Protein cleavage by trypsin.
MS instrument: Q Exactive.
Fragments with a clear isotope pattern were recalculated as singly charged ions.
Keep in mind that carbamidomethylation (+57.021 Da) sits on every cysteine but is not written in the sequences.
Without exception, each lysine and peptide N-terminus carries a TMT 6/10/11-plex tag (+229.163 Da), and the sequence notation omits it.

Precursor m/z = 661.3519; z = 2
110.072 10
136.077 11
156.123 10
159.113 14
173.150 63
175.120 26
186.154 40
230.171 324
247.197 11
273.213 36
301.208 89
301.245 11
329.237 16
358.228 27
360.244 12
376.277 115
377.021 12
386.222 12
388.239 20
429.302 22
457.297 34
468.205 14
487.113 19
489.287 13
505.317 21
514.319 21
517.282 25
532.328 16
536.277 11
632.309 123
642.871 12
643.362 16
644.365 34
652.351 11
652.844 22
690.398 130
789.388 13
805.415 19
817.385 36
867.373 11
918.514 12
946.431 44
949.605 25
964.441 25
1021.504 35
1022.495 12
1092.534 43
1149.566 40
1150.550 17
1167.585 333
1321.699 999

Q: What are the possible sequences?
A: ASEDGQEK 99%

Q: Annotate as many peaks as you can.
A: y1 376.277, y2 505.317, y4 690.398, y5 805.415, y7 1021.504, b1 301.208, b2 388.239, b3 517.282, b4 632.309, b6 817.385, b7 946.431, a1 273.213, a2 360.244, a3 489.287, p-H2O²⁺ 652.351, p-NH3²⁺ 652.844, p 1321.699, intact tag 230.171

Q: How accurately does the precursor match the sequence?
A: The expected m/z is 661.3536, making the error -2.6 ppm.

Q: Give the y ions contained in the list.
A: y1, y2, y4, y5 and y7.